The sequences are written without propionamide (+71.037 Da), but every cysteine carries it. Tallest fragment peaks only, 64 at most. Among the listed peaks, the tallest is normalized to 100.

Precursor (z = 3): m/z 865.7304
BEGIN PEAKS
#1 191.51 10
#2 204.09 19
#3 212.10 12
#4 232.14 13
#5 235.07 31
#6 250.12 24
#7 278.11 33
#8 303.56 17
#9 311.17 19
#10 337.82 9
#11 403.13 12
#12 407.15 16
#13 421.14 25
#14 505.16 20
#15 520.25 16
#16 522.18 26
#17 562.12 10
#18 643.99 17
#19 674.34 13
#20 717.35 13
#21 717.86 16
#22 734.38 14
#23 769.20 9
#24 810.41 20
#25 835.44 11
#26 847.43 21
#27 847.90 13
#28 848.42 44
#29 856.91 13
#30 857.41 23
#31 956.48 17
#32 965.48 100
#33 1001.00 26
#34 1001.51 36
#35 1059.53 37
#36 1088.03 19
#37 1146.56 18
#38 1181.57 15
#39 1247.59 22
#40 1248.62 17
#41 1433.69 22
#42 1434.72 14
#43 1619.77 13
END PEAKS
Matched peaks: 520.25 (y6), 734.38 (y8 +TI), 835.44 (y9 +T), 1059.53 (y11 +SH), 1247.59 (y13 +ST), 1433.69 (y15 +SV), 717.35 (y15(2+)), 1619.77 (y17 +SV), 810.41 (y17(2+)), 965.48 (y20(2+) +PNV), 1001.00 (y21(2+) +A), 1088.03 (y22(2+) +C), 235.07 (b2 +M(ox)S), 421.14 (b4 +GE), 956.48 (y20-18(2+)), 403.13 (b4-18), 212.10 (internal-PN), 311.17 (internal-PNV), 1001.51 (y21(2+) iso1)
Proposed peptide: M(ox)SGECAPNVSVSVSTSHTTISGGGSR - 90%
Modifications: oxidation on M1
Formula: C102H171N33O42S2
Monoisotopic mass: 2594.1701 Da
Taxon: Homo sapiens
Observed mass: 2594.169 Da
Order taken from the database: M1-S2, G3-E4, P7-V9, S10-V11, S12-V13, S14-T15, S16-H17, T19-I20, S21-R26

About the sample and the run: This sample is of Bos taurus origin. Recorded for this sample: strain: German Holstein; material: kidney cortex and medulla; medium: total mixed ration, 15% crude protein. Protease used: trypsin. The instrument in this experiment was Q Exactive HF.